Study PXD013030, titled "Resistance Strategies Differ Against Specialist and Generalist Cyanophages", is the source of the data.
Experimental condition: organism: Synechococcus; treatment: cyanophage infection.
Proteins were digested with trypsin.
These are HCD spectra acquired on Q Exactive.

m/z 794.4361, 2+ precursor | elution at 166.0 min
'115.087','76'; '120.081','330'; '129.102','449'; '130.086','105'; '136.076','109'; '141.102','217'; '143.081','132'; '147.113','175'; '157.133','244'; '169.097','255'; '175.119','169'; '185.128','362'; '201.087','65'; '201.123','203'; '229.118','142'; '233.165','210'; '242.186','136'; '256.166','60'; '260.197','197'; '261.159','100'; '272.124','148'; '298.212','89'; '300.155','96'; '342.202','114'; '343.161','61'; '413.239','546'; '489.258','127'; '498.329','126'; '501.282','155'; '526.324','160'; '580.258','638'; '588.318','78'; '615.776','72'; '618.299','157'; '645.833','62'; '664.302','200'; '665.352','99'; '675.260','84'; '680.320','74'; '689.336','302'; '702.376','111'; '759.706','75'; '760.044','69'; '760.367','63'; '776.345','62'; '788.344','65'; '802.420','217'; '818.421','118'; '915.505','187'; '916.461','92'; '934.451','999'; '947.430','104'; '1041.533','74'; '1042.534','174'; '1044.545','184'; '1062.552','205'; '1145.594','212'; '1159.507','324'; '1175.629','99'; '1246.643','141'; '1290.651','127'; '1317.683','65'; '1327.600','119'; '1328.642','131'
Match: ALLDLKPGDEFEIK [99%]
Modifications: none | Error: +1.3 ppm | Cleavages seen: 8 of 13 | Measured neutral mass: 1586.858 Da | Residues the ladder does not order: A1-L2, P7-D9, E10-E12
Marked peaks: 120.081 is imm(F) | 129.102 is y1-18 | 130.086 is y1-17 | 147.113 is y1 | 157.133 is a2 | 185.128 is b2 | 242.186 is y2-18 | 260.197 is y2 | 298.212 is b3 | 342.202 is int. LLD | 413.239 is b4 | 498.329 is a5 | 526.324 is b5 | 588.318 is y10^2 | 645.833 is y11^2 | 665.352 is y5 | 675.260 is int. PGDEFE | 702.376 is y12^2 | 934.451 is y8 | 1044.545 is y9-18 | 1062.552 is y9 | 1175.629 is y10 | 1290.651 is y11